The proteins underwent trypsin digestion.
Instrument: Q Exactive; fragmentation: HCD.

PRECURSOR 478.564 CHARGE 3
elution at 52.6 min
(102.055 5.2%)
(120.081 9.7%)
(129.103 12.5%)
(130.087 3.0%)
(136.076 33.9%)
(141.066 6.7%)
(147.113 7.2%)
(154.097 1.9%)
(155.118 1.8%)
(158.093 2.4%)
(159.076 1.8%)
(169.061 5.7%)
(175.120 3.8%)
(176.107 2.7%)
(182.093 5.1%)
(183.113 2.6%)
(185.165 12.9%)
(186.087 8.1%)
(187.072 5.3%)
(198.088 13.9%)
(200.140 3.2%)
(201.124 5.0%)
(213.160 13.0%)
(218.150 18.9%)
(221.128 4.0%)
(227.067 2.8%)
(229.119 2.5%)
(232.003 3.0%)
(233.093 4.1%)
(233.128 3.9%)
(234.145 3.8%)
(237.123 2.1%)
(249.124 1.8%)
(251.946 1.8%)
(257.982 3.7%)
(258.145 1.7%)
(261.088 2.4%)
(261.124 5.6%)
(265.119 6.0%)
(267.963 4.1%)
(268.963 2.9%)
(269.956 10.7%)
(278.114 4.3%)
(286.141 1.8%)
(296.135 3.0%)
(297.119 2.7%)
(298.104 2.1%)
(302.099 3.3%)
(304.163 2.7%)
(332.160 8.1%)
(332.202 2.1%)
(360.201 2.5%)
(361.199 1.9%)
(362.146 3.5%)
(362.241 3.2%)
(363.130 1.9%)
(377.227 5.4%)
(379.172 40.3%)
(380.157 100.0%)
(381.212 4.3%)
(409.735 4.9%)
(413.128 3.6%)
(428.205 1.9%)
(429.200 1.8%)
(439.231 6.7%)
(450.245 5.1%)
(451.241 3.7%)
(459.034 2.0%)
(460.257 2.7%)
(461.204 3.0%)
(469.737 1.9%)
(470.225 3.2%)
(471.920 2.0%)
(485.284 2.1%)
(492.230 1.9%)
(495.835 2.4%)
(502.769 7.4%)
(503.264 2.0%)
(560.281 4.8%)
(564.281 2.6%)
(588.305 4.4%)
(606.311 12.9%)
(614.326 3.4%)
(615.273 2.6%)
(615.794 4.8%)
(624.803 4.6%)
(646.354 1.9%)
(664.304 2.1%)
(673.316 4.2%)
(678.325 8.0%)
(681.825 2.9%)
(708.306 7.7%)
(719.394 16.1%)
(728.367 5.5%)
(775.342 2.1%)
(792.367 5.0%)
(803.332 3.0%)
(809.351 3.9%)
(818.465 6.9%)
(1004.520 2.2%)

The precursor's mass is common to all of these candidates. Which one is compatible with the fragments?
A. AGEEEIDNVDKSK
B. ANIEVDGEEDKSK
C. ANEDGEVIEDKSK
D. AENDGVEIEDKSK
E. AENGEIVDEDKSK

Candidate C: ANEDGEVIEDKSK. Matched fragment ions of the b and y series: 4 for A, 8 for B, 14 for C, 10 for D and 6 for E.

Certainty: near certain, 99%
Assigned peaks: 719.394 is y6, 606.311 is y5, 129.103 is y1-H2O, 186.087 is b2, 502.769 is y9++, 147.113 is y1, 818.465 is y7, 169.061 is b2-NH3, 102.055 is E immonium, 409.735 is y7++, 560.281 is y10++, 615.794 is y11-H2O++, 624.803 is y11++, 588.305 is y5-H2O, 673.316 is y12-NH3++, 234.145 is y2, 413.128 is b4-NH3, 362.241 is y3, 130.087 is y1-NH3, 681.825 is y12++, 297.119 is b3-H2O, 360.201 is y6++, 158.093 is a2, 1004.520 is y9, 298.104 is b3-NH3